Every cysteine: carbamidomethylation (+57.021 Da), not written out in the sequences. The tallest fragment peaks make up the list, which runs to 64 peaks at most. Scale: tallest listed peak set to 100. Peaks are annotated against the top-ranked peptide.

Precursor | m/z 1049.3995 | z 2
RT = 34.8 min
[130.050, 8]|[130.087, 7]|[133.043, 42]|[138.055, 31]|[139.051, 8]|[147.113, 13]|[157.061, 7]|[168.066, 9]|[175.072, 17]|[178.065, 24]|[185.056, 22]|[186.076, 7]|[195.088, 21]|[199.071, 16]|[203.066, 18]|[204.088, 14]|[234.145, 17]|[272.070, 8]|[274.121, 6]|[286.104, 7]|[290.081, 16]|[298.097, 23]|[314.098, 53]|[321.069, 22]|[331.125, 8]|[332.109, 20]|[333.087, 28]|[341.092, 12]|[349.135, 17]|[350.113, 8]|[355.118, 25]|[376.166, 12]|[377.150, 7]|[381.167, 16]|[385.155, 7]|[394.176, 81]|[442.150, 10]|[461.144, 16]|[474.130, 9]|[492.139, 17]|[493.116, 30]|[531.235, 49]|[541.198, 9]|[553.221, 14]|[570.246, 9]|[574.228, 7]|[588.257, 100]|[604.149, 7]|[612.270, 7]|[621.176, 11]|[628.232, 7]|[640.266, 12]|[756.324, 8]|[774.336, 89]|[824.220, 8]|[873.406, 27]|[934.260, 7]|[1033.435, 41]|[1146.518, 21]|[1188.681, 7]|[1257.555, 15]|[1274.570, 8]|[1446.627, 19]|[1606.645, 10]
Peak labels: y1 = 147.113; y2 = 234.145; y3 = 394.176; y4 = 531.235; y5 = 588.257; y6 = 774.336; y7 = 873.406; y8 = 1033.435; y9 = 1146.518; y10 = 1274.570; y12 = 1446.627; y13 = 1606.645; b2 = 203.066; b3 = 332.109; b4 = 492.139; b7 = 824.220; y1-NH3 = 130.087; y3-H2O = 376.166; y3-NH3 = 377.150; y5-H2O = 570.246; y6-H2O = 756.324; y10-NH3 = 1257.555; b2-H2O = 185.056; b3-H2O = 314.098; b4-H2O = 474.130; b8-H2O = 934.260; a2 = 175.072; GH internal = 195.088; EC-H2O internal = 272.070; LC internal = 274.121; EC internal = 290.081; HC internal = 298.097; CC internal = 321.069; CGD internal = 333.087; GHC internal = 355.118; WGH internal = 381.167; GHCS internal = 442.150; CGDQ internal = 461.144; CCGD internal = 493.116; WGHC internal = 541.198; immonium C(cam) = 133.043
Putative peptide: DSECCGDQLCVWGHCSK
Reliability: confident, 99%
PTMs: only the fixed ones; Elemental formula: C82H124N26O31S4; Mass error: +1.7 ppm; Explained intensity: 79%; Backbone bonds with an ion: 14 of 16; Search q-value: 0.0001; Source protein: Dickkopf-related protein 3 (DKK3, F6WE78); Residues: 299-315; Species: Equus caballus; Order taken from the database: D1-S2, G6-D7

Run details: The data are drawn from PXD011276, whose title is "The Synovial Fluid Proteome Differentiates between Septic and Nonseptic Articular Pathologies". This sample is of Equus caballus origin. The proteins had been digested by trypsin. The instrument in this experiment was Q Exactive.